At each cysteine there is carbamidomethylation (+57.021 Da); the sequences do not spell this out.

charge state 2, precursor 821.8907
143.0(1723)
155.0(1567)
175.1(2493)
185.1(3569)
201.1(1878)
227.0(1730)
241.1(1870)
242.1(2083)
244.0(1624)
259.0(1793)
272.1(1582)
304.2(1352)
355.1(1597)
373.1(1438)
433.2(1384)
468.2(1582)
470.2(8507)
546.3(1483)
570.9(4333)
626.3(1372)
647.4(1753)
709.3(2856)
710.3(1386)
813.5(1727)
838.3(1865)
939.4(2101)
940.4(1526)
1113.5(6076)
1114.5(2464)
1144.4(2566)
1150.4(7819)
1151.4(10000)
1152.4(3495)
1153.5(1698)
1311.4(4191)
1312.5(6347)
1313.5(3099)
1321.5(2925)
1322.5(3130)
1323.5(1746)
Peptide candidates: unknown

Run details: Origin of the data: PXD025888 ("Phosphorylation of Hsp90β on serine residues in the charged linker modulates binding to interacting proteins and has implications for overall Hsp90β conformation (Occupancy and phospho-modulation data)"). Origin (species): Homo sapiens. Note that the instrument was Orbitrap Fusion. Fragment m/z values are accurate only to about 0.5.